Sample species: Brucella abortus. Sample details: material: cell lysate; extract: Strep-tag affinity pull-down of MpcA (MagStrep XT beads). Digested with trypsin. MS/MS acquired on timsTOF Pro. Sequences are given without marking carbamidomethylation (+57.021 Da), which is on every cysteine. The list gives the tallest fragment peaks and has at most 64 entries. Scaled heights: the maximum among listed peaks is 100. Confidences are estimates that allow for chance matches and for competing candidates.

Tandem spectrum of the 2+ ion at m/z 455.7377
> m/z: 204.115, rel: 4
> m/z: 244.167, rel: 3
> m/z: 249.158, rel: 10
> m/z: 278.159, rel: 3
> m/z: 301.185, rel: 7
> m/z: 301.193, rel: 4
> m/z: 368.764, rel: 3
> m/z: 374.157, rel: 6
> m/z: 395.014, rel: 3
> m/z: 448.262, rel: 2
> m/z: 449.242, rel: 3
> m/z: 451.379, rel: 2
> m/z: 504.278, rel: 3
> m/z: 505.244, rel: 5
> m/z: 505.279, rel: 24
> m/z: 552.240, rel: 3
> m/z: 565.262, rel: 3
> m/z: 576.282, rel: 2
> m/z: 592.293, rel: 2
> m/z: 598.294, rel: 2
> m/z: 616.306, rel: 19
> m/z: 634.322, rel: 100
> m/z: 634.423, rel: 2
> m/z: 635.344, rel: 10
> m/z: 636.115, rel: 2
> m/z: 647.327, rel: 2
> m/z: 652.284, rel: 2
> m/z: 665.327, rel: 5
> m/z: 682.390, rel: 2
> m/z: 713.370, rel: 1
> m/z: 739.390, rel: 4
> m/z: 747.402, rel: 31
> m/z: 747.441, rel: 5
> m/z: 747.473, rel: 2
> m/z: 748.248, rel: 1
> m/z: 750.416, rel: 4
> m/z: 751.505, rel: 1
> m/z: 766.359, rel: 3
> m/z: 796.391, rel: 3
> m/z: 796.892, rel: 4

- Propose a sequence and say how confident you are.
  YLEGFGPK 99%

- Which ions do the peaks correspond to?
  - 244.167: y2+
- 249.158: a2+
- 301.185: y3+
- 448.262: y4+
- 505.279: y5+
- 616.306: y6-H2O+
- 634.322: y6+
- 747.402: y7+

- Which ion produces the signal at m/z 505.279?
  m/z 505.279 corresponds to y5+, i.e. the last 5 residues (GFGPK), charge 1+.